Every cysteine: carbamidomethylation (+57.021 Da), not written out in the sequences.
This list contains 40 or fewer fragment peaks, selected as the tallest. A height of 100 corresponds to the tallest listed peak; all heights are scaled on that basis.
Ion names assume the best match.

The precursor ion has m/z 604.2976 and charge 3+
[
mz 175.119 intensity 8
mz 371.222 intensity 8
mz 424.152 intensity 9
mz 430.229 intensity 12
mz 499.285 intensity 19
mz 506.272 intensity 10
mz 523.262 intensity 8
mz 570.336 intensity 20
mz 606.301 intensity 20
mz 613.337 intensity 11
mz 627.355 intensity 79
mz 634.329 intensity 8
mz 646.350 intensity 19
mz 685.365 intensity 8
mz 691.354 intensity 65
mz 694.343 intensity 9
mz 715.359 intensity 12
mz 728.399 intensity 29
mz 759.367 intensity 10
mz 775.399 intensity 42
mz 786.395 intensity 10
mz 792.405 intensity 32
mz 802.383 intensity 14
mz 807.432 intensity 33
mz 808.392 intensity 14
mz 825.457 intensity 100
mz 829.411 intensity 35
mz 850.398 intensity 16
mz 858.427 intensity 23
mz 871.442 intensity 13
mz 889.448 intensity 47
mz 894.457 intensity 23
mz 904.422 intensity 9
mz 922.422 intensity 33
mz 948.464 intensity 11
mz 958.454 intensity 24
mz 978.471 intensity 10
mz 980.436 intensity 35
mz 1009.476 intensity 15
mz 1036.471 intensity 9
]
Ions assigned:
175.119  y1 +R
506.272  y4 +AIM[+15.9949]
634.329  y6 +GA
691.354  y7 +G
792.405  y8 +T
889.448  y9 +P
1036.471  y10 +M[+15.9949]
499.285  b4
646.350  b5 +F
775.399  b6 +E
922.422  b7 +M[+15.9949]
570.336  y6-64
627.355  y7-64
728.399  y8-64
825.457  y9-64
871.442  y9-18
858.427  b7-64
904.422  b7-18
424.152  internal FEM[+15.9949]
Leading candidate: KEQIFEM[+15.9949]PTGGAAIM[+15.9949]R (99%)
Mods: oxidation on M7 and oxidation on M15; Chemical formula: C77H127N21O25S2; Calculated monoisotopic mass: 1809.8753 Da; Precursor mass error: -2.4 ppm; Share of listed intensity explained: 63%; Bonds covered: 9 of 15; Organism: Chlamydomonas reinhardtii; Neutral mass: 1809.871 Da

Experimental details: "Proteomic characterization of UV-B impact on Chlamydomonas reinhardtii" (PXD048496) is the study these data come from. The sample material stems from Chlamydomonas reinhardtii. Conditions of this sample: material: cells, membrane-enriched pellet; treatment: control (UV-B blocked); time: 16 h; medium: High Salt Medium. For digestion, trypsin was used. Measurements were performed with Q Exactive HF as the instrument.